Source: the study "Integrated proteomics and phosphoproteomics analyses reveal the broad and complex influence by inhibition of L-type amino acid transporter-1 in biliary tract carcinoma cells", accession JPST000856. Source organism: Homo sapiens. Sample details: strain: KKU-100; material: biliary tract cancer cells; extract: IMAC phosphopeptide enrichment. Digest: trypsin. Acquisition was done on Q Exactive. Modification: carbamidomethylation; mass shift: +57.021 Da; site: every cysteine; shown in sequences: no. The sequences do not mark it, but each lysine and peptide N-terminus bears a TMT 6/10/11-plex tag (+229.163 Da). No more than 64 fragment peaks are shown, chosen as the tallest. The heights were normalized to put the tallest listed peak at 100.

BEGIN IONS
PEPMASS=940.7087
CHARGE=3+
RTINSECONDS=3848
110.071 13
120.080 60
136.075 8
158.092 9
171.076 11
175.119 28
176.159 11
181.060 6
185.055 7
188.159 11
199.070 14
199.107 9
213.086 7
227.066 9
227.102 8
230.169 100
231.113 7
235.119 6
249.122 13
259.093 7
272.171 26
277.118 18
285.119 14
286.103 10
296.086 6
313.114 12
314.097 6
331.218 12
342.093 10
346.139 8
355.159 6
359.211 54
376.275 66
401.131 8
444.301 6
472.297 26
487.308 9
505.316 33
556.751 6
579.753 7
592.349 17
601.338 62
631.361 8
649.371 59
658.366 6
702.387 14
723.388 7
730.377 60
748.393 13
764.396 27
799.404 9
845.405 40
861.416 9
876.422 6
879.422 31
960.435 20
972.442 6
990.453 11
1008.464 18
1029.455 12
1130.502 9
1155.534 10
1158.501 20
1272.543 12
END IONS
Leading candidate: ELEENDS(+79.97)ENS(+79.97)EFEDDGSEK - probable, 95%
Formula: C103[13C]8H170N24[15N]2O55P2 | Error: +1.9 ppm | Backbone bonds with an ion: 12 of 18 | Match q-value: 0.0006 | From protein: 17S U2 SnRNP complex component HTATSF1 (HTATSF1, O43719) | Position in protein: 591-609 | Organism: Homo sapiens | Observed mass: 2819.104 Da
Peak identities: 230.169 -> tag ion, 376.275 -> y1, 601.338 -> b3, 730.377 -> b4, 120.080 -> F immonium, 649.371 -> y4, 359.211 -> b1, 505.316 -> y2, 879.422 -> y6, 764.396 -> y5, 472.297 -> b2, 1008.464 -> y7, 277.118 -> EF internal, 592.349 -> y3, 702.387 -> a4, 249.122 -> EF-CO internal, 331.218 -> a1, 990.453 -> y7-H2O, 1155.534 -> y8, 861.416 -> y6-H2O, 487.308 -> y2-H2O, 631.361 -> y4-H2O, 259.093 -> EE internal, 444.301 -> a2